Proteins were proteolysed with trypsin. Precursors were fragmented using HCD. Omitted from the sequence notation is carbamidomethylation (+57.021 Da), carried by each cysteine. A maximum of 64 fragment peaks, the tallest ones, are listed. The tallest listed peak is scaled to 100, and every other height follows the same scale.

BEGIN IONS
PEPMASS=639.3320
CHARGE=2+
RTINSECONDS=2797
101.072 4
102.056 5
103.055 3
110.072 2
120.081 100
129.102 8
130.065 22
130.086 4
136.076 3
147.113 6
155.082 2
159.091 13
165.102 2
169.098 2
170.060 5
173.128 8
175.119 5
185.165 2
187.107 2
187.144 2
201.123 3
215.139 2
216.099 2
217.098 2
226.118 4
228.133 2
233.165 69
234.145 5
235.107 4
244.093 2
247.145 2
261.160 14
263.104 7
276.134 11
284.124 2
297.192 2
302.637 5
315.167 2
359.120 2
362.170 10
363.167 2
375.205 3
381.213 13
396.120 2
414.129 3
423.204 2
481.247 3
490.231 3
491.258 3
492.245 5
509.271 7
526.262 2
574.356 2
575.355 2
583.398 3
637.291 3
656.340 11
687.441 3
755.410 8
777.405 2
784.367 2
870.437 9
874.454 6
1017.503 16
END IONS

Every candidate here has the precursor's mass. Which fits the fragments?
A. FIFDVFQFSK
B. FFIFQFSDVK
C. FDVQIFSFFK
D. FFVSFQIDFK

The peptide is FIFDVFQFSK (A).

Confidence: high
Peak labels:
ion	m/z
imm(Q)	101.072
imm(F)	120.081
y1-18	129.102
y1-17	130.086
y1	147.113
FS-18 internal	217.098
a2	233.165
y2	234.145
FS internal	235.107
VF internal	247.145
b2	261.160
FD internal	263.104
FQ internal	276.134
FDV internal	362.170
QFS internal	363.167
VFQ internal	375.205
y3	381.213
FQF internal	423.204
DVFQ internal	490.231
y4-18	491.258
y4-17	492.245
y4	509.271
y5	656.340
y6	755.410
y7	870.437
y8	1017.503